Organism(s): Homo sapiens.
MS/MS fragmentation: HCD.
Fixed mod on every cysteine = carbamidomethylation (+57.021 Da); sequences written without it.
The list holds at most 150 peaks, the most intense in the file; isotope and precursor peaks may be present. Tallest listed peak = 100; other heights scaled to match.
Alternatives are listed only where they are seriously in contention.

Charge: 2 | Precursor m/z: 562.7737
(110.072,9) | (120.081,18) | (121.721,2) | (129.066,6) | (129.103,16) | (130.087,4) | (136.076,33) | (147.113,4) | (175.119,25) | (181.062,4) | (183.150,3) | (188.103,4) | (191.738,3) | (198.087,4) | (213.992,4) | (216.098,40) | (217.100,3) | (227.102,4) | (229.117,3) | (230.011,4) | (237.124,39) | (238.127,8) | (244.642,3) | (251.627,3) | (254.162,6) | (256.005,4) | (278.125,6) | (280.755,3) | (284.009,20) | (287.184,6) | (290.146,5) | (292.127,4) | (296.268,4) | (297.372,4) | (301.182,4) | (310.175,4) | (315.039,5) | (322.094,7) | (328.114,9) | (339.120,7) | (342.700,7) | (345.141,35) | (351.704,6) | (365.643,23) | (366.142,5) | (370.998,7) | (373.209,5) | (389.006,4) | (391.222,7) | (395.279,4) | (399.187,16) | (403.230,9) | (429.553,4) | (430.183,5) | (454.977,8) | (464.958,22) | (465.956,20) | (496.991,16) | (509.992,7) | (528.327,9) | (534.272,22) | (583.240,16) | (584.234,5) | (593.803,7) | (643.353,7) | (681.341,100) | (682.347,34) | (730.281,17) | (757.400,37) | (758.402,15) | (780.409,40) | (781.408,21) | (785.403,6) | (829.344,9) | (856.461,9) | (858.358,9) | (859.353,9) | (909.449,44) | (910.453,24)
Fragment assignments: y1 175.119, y2 290.146, y3 403.230, y4 534.272, y5 681.341, y6 780.409, y7 909.449, b2 216.098, b3 345.141, b2-H2O 198.087, b3-NH3 328.114, a2 188.103, EV internal 229.117, Imm-F 120.081, b2 isotope 217.100, y5 isotope 682.347, y6 isotope 781.408, y7 isotope 910.453
Candidate sequences:
* TNEVFMIDR (prob. 99%)
Modified residues: none; Formula: C48H77N13O16S; Precursor error: -0.3 ppm; Intensity explained: 44%; Source protein: mRNA-capping enzyme (RNGTT, O60942); Protein's organism: Homo sapiens; Order not shown by the fragments: T1-N2